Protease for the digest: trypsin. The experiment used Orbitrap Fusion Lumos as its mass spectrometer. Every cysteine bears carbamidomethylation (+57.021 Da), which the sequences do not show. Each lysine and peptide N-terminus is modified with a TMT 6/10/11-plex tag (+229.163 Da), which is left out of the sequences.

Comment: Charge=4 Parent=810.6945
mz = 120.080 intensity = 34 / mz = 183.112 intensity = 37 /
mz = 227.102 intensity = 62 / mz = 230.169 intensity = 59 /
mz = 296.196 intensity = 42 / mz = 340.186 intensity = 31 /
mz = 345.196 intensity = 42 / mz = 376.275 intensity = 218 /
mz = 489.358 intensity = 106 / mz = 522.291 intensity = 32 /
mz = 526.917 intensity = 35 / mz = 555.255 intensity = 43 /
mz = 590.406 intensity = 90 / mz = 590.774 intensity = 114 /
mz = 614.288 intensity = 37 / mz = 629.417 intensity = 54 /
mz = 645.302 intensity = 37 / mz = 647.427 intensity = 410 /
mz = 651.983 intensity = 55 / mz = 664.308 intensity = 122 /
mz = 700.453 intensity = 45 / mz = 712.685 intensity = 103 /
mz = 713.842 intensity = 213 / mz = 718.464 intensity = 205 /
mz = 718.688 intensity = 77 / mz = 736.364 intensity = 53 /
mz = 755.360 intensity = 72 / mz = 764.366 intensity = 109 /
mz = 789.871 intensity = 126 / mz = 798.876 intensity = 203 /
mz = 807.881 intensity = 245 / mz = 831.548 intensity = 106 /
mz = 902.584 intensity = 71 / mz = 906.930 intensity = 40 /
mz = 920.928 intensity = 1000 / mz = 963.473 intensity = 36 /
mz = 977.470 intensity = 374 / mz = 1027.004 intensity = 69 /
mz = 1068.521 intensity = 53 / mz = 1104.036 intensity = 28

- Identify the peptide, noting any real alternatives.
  {"N[+0.9840]DANPETHAFVTSPEIVTALAIAGTLK": 0.95}

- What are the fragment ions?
  immonium F 120.080; int(PE) 227.102; cleaved tag 230.169; int(PEI) 340.186; b1 345.196; y1 376.275; y2 489.358; b8 2+ 555.255; y3 590.406; b9 2+ 590.774; y4-H2O 629.417; b4 645.302; y4 647.427; b10 2+ 664.308; y12 2+ 700.453; b11 2+ 713.842; y5 718.464; b12-H2O 2+ 755.360; b12 2+ 764.366; b13-H2O 2+ 798.876; b13 2+ 807.881; y6 831.548; y7 902.584; b15 2+ 920.928; b16 2+ 977.470; b17 2+ 1027.004; b18-H2O 2+ 1068.521; b19-H2O 2+ 1104.036

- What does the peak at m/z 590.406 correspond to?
  m/z 590.406, ion y3, the last 3 residues (TLK), charge 1+.